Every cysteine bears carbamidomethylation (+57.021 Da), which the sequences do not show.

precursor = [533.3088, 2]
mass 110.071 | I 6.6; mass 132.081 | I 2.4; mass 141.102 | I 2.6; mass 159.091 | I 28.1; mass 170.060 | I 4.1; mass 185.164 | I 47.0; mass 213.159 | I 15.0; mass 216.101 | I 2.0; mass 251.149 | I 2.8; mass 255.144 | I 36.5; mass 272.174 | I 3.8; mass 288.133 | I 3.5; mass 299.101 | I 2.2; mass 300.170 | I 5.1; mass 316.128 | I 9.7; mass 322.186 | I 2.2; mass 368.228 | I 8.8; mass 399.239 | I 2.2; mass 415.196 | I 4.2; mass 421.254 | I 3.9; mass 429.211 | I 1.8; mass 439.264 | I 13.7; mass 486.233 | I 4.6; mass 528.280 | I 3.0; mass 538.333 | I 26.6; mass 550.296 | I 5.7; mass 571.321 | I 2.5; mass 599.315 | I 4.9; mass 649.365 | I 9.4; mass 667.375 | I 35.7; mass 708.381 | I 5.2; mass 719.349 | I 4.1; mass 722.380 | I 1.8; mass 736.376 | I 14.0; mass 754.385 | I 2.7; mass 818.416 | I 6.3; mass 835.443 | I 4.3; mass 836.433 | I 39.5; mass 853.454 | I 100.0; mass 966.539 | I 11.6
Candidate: VLWEVALHV
Confidence in the match: high
Monoisotopic mass: 1064.6019 Da; Precursor mass error: +1.1 ppm; Cleavages seen: 7 of 8; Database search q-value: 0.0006; Protein match: Ran-binding protein 6 (RANBP6, O60518); Residues: 154-162
Fragment matches: 110.071 Imm-H, 159.091 Imm-W, 185.164 a2, 213.159 b2, 251.149 LH internal, 255.144 y2, 272.174 LW-CO internal, 288.133 WE-CO internal, 300.170 LW internal, 316.128 WE internal, 322.186 ALH internal, 368.228 y3, 399.239 b3, 415.196 WEV internal, 421.254 y4-H2O, 429.211 LWE internal, 439.264 y4, 486.233 WEVA internal, 528.280 b4, 538.333 y5, 649.365 y6-H2O, 667.375 y6, 835.443 y7-H2O, 853.454 y7, 966.539 y8

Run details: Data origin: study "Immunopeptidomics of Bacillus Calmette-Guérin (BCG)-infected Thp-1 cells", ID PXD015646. Conditions of this sample: organism: Homo sapiens infected with Mycobacterium bovis BCG; strain: THP-1; material: macrophage-like cells (PMA-differentiated); treatment: infection with BCG-GFP; extract: HLA class I-bound peptides (W6/32 immunoprecipitation); fraction: pooled even HPLC fractions. The peptides were analyzed without enzymatic digestion. The mass spectrometer used for acquisition was Orbitrap Fusion Lumos.